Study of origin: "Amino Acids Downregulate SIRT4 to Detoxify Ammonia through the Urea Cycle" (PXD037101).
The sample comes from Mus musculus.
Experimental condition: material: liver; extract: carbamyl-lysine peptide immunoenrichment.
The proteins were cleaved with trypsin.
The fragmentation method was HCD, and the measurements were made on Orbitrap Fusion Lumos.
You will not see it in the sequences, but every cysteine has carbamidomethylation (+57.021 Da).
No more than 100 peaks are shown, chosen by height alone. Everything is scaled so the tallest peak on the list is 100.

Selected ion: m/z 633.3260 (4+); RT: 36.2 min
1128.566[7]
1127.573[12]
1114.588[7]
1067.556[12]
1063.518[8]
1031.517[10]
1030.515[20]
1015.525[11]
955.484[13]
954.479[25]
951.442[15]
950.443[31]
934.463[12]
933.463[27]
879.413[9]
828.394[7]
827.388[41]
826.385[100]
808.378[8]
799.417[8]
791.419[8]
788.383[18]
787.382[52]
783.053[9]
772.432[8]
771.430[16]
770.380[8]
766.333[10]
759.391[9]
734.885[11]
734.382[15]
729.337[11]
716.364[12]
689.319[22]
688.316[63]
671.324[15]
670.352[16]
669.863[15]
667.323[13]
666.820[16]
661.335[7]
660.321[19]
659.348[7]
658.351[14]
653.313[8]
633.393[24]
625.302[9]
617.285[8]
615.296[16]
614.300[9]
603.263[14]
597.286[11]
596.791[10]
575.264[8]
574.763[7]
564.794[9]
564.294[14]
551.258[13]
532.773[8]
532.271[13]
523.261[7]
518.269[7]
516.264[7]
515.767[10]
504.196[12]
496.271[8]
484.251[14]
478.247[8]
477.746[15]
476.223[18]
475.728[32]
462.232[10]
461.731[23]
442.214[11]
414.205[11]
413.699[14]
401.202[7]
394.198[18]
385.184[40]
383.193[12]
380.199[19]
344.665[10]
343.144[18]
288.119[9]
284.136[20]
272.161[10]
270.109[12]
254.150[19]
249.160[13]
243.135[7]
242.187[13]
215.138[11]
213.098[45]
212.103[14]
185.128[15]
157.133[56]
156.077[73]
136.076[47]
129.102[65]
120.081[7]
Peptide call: ALNDHHVYLEGTLLKPNMVTAGH
ID confidence: secure, 99%
Modifications: none
Molecular formula: C112H176N32O33S
Calculated mass: 2529.2798 Da
Error: -1.9 ppm
Explained intensity: 69%
Backbone bonds with an ion: 18 of 22
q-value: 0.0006
From protein: Fructose-bisphosphate aldolase B (Aldob, Q91Y97)
Measured neutral mass: 2529.275 Da
Peak assignments:
- y8+, 826.385
- y1+, 156.077
- b6+, 688.316
- a2+, 157.133
- b7+, 787.382
- Y immonium, 136.076
- y2+, 213.098
- y8+ 13C, 827.388
- y4+, 385.184
- b8++, 475.728
- b8+, 950.443
- y9+, 954.479
- b6+ 13C, 689.319
- y3+, 284.136
- a6+, 660.321
- int(GTL-H2O), 254.150
- b7++, 394.198
- b7+ 13C, 788.383
- int(PNM), 343.144
- b12-H2O++, 666.820
- y6+, 615.296
- b8+ 13C, 951.442
- b2+, 185.128
- y9++, 477.746
- y13++, 669.863
- y14++, 734.382
- y5+, 484.251
- y8++, 413.699
- int(PN), 212.103
- b12-H2O++ 13C, 667.323
- int(LK), 242.187
- b5+, 551.258
- y9+ 13C, 955.484
- b9++, 532.271
- y10+, 1067.556
- int(EGT-H2O), 270.109
- int(NDHH), 504.196
- int(TL), 215.138
- b18-NH3++, 1015.525
- y14++ 13C, 734.885
- y6-H2O+, 597.286
- y8++ 13C, 414.205
- int(PNMV), 442.214
- y7+, 729.337
- b6++, 344.665
- int(GTL), 272.161
- b10++, 596.791
- a7+, 759.391
- b11++, 625.302
- int(PNMVTA), 614.300
- int(EGT), 288.119
- y9++ 13C, 478.247
- y8-H2O+, 808.378
- b9+, 1063.518
- b9++ 13C, 532.773
- y8+ 13C2, 828.394
- int(LE), 243.135
- int(LEGT), 401.202
- b9-H2O++, 523.261